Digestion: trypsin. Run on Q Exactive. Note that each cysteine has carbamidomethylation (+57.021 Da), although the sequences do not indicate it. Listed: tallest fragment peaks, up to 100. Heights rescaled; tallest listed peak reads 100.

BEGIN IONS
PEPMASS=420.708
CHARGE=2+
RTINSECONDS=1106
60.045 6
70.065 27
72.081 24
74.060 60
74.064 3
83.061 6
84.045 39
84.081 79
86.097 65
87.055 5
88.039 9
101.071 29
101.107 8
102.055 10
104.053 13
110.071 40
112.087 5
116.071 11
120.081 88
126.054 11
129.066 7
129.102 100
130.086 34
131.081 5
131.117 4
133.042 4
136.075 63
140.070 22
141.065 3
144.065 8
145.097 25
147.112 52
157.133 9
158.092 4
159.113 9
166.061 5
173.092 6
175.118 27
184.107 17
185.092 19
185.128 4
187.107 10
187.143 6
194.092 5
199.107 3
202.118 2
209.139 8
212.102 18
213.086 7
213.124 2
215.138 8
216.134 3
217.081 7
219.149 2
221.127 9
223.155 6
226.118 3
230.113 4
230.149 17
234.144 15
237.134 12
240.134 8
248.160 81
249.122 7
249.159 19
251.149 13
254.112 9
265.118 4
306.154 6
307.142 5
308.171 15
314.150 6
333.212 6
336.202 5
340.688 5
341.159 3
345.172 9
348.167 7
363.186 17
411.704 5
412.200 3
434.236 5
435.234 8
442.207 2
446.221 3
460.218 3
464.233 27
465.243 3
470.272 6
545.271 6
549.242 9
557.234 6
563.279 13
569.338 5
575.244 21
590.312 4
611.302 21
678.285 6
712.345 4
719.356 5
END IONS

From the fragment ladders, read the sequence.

The precursor ion (m/z 420.708, charge 2+) has a neutral mass of 839.401 Da.

Take water plus a proton (19.018) as the start and read the y series from the C-terminus:
y1 147.112: +128.094 = K
y2 248.160: +101.048 = T
y3 363.186: +115.026 = D
y4 464.233: +101.047 = T
y5 611.302: +147.069 = F
y6 712.345: +101.043 = T
End of the y ladder to MH+: 128.06 = Q

The peptide in the match is QTFTDTK, at 839.402 Da by calculation.

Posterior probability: 0.99
Annotated peaks: Imm-T 74.060, Imm-Q-NH3 84.045, Imm-K-NH3 84.081, Imm-D 88.039, a1 101.071, Imm-K 101.107, Imm-F 120.081, y1-H2O 129.102, y1-NH3 130.086, y1 147.112, a2 202.118, b2-H2O 212.102, b2-NH3 213.086, b2 230.113, y2-H2O 230.149, y2 248.160, y5²⁺ 306.154, y3-H2O 345.172, y6-NH3²⁺ 348.167, y3 363.186, p-H2O²⁺ 411.704, y4-H2O 446.221, b4-H2O 460.218, y4 464.233, b5-H2O 575.244, y5 611.302, y6 712.345